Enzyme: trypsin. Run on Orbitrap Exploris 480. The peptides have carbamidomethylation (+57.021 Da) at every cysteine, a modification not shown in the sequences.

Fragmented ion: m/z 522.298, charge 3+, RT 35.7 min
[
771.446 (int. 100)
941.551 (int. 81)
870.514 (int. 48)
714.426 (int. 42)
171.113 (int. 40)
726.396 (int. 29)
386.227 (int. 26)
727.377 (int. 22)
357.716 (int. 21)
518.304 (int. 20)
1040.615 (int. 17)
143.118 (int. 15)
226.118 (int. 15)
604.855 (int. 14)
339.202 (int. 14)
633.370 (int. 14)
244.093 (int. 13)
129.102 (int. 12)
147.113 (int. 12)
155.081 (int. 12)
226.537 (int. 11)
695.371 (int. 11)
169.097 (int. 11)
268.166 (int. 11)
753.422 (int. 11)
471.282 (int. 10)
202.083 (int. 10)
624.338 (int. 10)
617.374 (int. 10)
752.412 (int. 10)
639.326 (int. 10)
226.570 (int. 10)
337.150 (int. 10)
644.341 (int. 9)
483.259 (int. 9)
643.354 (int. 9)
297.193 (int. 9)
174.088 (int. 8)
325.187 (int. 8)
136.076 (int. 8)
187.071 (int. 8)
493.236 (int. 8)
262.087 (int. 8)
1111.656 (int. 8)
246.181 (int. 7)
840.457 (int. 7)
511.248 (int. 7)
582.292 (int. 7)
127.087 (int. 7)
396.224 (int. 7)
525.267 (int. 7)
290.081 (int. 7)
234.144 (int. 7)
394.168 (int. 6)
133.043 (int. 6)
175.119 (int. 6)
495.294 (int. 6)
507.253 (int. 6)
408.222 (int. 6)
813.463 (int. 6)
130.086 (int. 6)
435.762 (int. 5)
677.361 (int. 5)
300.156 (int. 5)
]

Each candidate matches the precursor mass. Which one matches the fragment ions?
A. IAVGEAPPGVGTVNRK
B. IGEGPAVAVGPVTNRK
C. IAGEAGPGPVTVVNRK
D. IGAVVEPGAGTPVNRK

IGEGPAVAVGPVTNRK, candidate B. Counting the matched b and y ions gives 3 for A, 21 for B, 2 for C and 7 for D.

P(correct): 99%
Interpreted peaks: y1 (147.113), y4 (518.304), y5 (617.374), y6 (714.426), y6 2+ (357.716), y7 (771.446), y7 2+ (386.227), y8 (870.514), y8 2+ (435.762), y9 (941.551), y9 2+ (471.282), y10 (1040.615), y11 (1111.656), y12 2+ (604.855), y13 2+ (633.370), y15 2+ (726.396), b2 (171.113), b3 (300.156), b6 (525.267), b7 (624.338), b8 (695.371), y1-H2O (129.102), y1-NH3 (130.086), b6-H2O (507.253), b8-H2O (677.361), a2 (143.118), GP-CO internal (127.087), GP internal (155.081), PA internal (169.097), GE internal (187.071), GPA internal (226.118), GEG internal (244.093), PAV internal (268.166), GPAV internal (325.187), PAVA internal (339.202), PAVAVG internal (495.294)